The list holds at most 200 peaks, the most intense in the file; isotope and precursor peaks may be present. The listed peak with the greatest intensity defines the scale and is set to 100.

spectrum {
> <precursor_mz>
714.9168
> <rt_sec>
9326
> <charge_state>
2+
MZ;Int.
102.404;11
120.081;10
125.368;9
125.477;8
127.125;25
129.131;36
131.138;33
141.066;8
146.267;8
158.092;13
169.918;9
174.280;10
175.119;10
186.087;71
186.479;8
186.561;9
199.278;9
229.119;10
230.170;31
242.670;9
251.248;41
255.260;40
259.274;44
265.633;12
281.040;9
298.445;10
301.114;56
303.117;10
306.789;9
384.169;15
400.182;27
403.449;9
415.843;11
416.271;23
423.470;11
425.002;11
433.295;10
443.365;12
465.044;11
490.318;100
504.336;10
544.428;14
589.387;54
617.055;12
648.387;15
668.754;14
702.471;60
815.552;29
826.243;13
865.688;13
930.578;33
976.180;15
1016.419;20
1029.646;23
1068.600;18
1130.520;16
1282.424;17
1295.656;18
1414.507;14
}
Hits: {"NADVVDILVGGK[TMT6plex]": "near certain"}
Molecular formula: C60[13C]4H110N15[15N]O20 | From protein: Uncharacterized protein (MGAL_10B087800, A0A8B6HRU8) | Residues: 255-266 | Taxon: Mytilus galloprovincialis | Neutral mass: 1427.819 Da
Marked peaks: 127.125 [reporter], 129.131 [reporter], 131.138 [reporter], 158.092 [a2], 186.087 [b2], 229.119 [internal DI], 230.170 [intact tag], 301.114 [b3], 400.182 [b4], 416.271 [y2-NH3], 433.295 [y2], 490.318 [y3], 589.387 [y4], 702.471 [y5], 815.552 [y6], 930.578 [y7], 1029.646 [y8]

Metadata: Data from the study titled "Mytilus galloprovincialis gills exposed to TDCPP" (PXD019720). The sample was sourced from Mytilus galloprovincialis. Recorded for this sample: run type: fraction series; material: gills; mixed conditions: control, solvent control (acetone) and TDCPP 10 µg/L at 7 and 28 days; extract: high pH reversed-phase peptide fraction; fraction: fraction 3. Protease for the digest: trypsin. Tandem mass spectra were obtained on LTQ Orbitrap Elite.